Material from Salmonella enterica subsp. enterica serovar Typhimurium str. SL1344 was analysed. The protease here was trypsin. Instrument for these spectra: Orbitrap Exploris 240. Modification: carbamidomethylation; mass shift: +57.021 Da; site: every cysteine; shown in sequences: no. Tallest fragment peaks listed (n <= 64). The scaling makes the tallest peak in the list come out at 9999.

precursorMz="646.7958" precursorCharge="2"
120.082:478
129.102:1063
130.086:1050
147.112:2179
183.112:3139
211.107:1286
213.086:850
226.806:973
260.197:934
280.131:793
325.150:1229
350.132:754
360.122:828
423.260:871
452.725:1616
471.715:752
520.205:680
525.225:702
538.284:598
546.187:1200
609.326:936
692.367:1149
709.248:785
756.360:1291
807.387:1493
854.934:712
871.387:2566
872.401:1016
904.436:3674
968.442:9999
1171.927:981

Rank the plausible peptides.
[Gln->pyro-Glu]-QVNPDM[Oxidation]ADYIK
Reliability: 99%

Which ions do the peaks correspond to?
mz,ion
129.10,y1-H2O
130.09,y1-NH3
147.11,y1
183.11,a2
211.11,b2
213.09,int. PD
260.20,y2
325.15,b3
350.13,int. ADY
360.12,int. PDM[Oxidation]
423.26,y3
520.21,b5-NH3
538.28,y4
546.19,int. PDM[Oxidation]AD
609.33,y5
709.25,int. PDM[Oxidation]ADY
756.36,y6
807.39,y7-CH4SO
871.39,y7
904.44,y8-CH4SO
968.44,y8

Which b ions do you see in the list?
b2 and b3.